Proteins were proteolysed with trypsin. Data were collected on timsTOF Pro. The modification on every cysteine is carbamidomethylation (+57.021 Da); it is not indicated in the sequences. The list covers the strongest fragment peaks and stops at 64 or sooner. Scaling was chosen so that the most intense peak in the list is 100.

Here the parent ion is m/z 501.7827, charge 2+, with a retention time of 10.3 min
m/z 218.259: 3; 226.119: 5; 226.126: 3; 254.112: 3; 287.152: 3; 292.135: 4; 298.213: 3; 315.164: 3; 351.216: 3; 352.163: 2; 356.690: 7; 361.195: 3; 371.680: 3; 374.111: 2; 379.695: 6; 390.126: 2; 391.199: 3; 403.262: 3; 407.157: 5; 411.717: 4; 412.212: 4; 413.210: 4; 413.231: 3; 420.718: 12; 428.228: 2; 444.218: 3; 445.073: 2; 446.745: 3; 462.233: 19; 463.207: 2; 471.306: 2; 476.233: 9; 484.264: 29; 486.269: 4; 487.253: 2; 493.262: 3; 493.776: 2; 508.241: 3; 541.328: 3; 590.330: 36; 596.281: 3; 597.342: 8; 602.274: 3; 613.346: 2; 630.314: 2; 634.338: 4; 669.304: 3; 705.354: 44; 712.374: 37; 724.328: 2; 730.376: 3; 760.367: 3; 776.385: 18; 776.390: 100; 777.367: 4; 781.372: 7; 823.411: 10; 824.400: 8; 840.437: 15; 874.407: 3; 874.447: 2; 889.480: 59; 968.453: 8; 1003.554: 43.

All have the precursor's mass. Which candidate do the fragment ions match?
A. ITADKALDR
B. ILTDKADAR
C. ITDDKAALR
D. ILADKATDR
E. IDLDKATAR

Option D: ILADKATDR. How many b and y ions does each candidate match? 1 for A, 2 for B, 2 for C, 7 for D and 1 for E.

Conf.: firm
Peak identities:
mz,ion
287.152,y5-NH3(2+)
298.213,b3
379.695,y7-H2O(2+)
391.199,y3
444.218,y4-H2O
462.233,y4
590.330,y5
705.354,y6
776.390,y7
889.480,y8
Probable co-eluting peptide: YQDIAHTR (2+, m/z 502.25): b3 407.157, y4 484.264, y6 712.374, y7 840.437